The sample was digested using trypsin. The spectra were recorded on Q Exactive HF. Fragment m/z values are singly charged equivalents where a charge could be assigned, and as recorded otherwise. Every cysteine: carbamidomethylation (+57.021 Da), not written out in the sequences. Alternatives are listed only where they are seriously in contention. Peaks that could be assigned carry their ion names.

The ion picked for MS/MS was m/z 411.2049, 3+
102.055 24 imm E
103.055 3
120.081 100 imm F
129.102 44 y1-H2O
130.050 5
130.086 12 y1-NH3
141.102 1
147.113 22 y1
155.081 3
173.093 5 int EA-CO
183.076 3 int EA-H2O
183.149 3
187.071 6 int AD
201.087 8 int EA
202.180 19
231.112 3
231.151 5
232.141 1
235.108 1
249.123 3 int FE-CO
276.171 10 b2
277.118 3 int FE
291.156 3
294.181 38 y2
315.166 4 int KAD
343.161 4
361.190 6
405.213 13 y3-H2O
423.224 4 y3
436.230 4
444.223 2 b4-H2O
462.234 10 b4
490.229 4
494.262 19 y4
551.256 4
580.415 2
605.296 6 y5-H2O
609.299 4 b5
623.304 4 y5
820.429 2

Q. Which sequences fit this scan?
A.
1. FKADFEAEFK [0.99]

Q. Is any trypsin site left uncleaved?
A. 1 (after K2).

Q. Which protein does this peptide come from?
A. Glucan 1,3-beta-glucosidase (VDGE_09510, A0A444RKP5), residues 37 to 46 (not unique: other genes encoding it, 1).

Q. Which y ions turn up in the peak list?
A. y1, y2, y3, y4 and y5.